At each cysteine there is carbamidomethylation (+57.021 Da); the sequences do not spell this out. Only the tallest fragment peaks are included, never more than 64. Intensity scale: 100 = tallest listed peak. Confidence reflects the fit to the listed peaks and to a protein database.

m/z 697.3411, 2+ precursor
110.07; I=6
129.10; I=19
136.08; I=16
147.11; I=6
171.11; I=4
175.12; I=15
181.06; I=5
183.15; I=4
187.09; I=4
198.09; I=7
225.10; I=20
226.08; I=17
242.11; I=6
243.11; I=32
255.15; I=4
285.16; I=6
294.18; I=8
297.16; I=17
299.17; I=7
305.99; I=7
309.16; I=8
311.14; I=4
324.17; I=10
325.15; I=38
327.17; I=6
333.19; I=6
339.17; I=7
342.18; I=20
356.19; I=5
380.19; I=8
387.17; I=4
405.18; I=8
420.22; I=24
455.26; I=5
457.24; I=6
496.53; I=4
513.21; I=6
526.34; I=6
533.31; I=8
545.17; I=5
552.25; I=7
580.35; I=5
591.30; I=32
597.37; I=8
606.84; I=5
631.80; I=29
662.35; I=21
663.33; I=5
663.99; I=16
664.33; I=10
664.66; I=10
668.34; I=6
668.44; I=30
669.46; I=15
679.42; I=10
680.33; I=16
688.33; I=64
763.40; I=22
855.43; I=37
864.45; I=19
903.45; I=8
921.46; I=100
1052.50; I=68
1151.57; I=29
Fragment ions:
175.12,y1
225.10,b2-H2O
226.08,b2-NH3
243.11,b2
324.17,b3-H2O
325.15,b3-NH3
333.19,y3
342.18,b3
420.22,y4
513.21,b5-NH3
533.31,y5
662.35,y6
688.33,precursor-H2O^2
763.40,y7
864.45,y8
903.45,y9-H2O
921.46,y9
1052.50,y10
1151.57,y11
What it could be:
- QNVMGTTEISSAR - firm
Mods: none
Precursor error: +0.7 ppm
Cleavages seen: 10 of 12
Source protein: Alsin (ALS2, Q96Q42)
Protein positions: 322-334
Species: Homo sapiens
Precursor neutral mass: 1392.668 Da
Residues whose order the peaks leave open: Q1-N2, S11-A12

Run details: Derived from Homo sapiens. The fragments were produced by HCD.